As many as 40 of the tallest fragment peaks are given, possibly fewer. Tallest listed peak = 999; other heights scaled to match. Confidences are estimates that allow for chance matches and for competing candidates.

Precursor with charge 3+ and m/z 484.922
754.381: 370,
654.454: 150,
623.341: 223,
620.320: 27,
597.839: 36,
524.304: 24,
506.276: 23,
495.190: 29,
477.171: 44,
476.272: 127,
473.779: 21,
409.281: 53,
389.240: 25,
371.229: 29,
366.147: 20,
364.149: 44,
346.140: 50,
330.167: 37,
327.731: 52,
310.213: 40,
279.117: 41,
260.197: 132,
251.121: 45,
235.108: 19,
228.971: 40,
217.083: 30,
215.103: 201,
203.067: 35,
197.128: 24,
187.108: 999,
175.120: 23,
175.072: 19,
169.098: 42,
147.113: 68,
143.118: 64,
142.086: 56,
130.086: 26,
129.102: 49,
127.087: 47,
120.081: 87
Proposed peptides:
1. EEFTK(me)IANSLMR: 40%
Neutral mass: 1451.744 Da
Peak labels:
| m/z | ion |
|---|---|
| 120.081 | imm(F) |
| 597.839 | y10²⁺ |
| 620.320 | y5 |
| 524.304 | y9²⁺ |
| 506.276 | y4 |
| 175.120 | y1 |
| 473.779 | y8²⁺ |

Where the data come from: The sample: organism: Metallosphaera javensis; material: whole cells; treatment: none (host monoculture). Protease used: trypsin. Acquired on Orbitrap Exploris 480 with HCD.